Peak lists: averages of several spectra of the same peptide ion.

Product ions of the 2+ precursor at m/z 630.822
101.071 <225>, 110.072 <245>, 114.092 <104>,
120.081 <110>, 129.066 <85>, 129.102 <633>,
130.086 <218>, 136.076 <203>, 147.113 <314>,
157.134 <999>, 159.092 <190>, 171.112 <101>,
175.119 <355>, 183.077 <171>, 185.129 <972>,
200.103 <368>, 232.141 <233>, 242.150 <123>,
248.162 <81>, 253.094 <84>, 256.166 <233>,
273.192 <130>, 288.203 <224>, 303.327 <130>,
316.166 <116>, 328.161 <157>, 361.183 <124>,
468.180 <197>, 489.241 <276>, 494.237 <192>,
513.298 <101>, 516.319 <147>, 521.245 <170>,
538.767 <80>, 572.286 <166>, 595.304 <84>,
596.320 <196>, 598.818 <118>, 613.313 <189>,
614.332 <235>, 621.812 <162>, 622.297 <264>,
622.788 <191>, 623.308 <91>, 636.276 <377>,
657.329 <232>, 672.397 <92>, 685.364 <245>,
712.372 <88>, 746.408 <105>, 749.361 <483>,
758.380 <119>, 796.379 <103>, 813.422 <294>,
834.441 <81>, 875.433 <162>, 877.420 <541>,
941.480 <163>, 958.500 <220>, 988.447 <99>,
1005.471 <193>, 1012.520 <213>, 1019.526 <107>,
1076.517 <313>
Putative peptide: ALAQQLM[Oxidation]QERG 80%; alternatively ALAQQLM[Oxidation]QE[Carbamidomethyl]R 10%
Peak labels (top candidate): 101.071 is imm. Q; 157.134 is a2; 185.129 is b2; 200.103 is AQ internal; 232.141 is y2; 242.150 is QL internal; 256.166 is b3; 328.161 is AQQ internal; 361.183 is y3; 489.241 is y4; 494.237 is y8-H2O^2; 538.767 is y9^2; 572.286 is y5-CH4SO; 595.304 is y10^2; 598.818 is parent-CH4SO^2; 621.812 is parent-H2O^2; 636.276 is y5; 685.364 is y6-CH4SO; 749.361 is y6; 813.422 is y7-CH4SO; 877.420 is y7; 941.480 is y8-CH4SO; 988.447 is y8-NH3; 1005.471 is y8; 1012.520 is y9-CH4SO; 1076.517 is y9

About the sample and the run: The specimen is from Escherichia coli. MS2 fragmentation method: HCD.